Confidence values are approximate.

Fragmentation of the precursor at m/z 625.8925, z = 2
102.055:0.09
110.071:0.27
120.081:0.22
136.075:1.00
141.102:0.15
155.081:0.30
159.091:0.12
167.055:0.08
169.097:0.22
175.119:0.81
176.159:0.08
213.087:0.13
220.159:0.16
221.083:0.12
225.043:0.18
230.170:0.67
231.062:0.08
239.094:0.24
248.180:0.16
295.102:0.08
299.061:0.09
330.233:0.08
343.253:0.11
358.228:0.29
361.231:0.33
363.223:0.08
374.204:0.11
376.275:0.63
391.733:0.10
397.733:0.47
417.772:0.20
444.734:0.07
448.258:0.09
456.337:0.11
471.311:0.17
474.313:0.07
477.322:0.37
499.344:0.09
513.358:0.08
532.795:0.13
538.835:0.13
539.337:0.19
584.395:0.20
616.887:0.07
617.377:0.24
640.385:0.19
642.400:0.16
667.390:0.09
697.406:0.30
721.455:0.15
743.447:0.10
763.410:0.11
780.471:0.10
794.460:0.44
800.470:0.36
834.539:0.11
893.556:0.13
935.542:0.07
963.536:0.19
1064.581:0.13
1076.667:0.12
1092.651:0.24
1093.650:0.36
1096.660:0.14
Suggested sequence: [TMT6plex]-QLLHLLER, probability 99%
Modified residues: a TMT 6/10/11-plex tag on the N-terminus; Molecular formula: C54[13C]4H100N15[15N]O14; Calculated mass: 1249.7709 Da; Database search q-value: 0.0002; Order taken from the database: none
Marked peaks: 175.119 is y1, 667.390 is y5, 780.471 is y6, 893.556 is y7, 358.228 is b1, 471.311 is b2, 584.395 is b3, 721.455 is b4, 361.231 is b4++, 834.539 is b5, 417.772 is b5++, 474.313 is b6++, 1076.667 is b7, 538.835 is b7++, 330.233 is a1, 616.887 is precursor-H2O++, 617.377 is precursor-NH3++, 102.055 is imm(E), 110.071 is imm(H), 230.170 is whole tag

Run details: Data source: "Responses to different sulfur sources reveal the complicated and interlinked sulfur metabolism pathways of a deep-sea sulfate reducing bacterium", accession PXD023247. Source organism: Oceanidesulfovibrio marinus. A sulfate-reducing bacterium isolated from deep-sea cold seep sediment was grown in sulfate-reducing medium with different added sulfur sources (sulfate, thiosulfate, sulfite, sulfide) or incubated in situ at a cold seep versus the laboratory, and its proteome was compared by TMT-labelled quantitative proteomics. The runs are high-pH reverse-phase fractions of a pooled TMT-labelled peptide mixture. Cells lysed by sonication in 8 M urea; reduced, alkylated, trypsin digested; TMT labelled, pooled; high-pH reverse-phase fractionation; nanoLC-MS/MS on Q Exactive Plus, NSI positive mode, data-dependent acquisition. Sample conditions: run type: fraction series; strain: CS1; material: cells. Digestion of the proteins employed trypsin. Instrument: Q Exactive Plus; fragmentation: HCD.